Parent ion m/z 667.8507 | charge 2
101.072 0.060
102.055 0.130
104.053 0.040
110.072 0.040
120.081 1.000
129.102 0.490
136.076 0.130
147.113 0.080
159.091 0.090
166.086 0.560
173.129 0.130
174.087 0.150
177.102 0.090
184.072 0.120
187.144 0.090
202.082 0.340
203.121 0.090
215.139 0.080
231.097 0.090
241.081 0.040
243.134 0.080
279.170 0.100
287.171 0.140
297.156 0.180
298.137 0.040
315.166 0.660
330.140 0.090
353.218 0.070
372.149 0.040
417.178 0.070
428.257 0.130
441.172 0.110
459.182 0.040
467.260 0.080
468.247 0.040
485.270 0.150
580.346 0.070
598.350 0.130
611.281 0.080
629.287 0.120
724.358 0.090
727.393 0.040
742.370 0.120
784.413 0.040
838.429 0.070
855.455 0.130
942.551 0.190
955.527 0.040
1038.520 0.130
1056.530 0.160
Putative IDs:
1) NSLLGIEGANSIF (99%)
Modified residues: none; Formula: C59H95N15O20; Matched intensity: 65%; Bond coverage: 9 of 12; Measured neutral mass: 1333.687 Da; Peptide ends: one end was not made by the enzyme
Labelled peaks: immonium E 102.055, immonium F 120.081, y(1) 166.086, a(2) 174.087, b(2)-H2O 184.072, b(2) 202.082, int(IE-CO) 215.139, int(IE) 243.134, y(2) 279.170, a(3) 287.171, b(3)-H2O 297.156, b(3)-NH3 298.137, b(3) 315.166, int(GANS) 330.140, int(EGAN) 372.149, b(5)-H2O 467.260, b(5)-NH3 468.247, b(5) 485.270, b(6)-H2O 580.346, b(6) 598.350, b(7) 727.393, b(8) 784.413, b(9)-NH3 838.429, b(9) 855.455, b(11)-H2O 1038.520, b(11) 1056.530

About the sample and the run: Biological source: Mus musculus. Experimental condition: material: brain. enzyme=trypsin. Note that the instrument was Q Exactive.